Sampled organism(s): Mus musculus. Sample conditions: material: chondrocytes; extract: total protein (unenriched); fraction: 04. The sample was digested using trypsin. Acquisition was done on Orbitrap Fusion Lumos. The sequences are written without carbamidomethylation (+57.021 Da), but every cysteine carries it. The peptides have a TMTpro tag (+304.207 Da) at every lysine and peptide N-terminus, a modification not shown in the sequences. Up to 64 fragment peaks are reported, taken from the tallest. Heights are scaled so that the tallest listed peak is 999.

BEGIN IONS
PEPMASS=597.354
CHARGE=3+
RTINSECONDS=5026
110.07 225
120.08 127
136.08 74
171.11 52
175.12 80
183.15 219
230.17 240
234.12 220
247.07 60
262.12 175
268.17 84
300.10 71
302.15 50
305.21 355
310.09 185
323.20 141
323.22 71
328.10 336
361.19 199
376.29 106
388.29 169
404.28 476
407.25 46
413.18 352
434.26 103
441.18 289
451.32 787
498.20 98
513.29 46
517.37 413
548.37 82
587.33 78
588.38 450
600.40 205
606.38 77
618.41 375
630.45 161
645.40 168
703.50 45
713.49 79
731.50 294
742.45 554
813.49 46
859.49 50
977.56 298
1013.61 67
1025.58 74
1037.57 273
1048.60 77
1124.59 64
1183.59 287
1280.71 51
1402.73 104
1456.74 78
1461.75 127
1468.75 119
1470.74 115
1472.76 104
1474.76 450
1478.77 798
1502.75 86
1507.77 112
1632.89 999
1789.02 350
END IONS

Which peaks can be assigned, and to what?
mz,ion
110.07,H immonium
305.21,tag ion
323.20,y3++
376.29,a1
404.28,b1
407.25,y5++
451.32,y1
517.37,b2
588.38,y2
600.40,b3-H2O
618.41,b3
645.40,y3
703.50,a4
713.49,b4-H2O
731.50,b4
742.45,y4
813.49,y5
977.56,b6
1048.60,b7

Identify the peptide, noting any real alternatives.
#1 VITLMDAPGHK (confident, 99%)

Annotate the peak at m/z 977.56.
The annotation at m/z 977.56 is b6, which stands for the first 6 residues (VITLMD), charge 1+.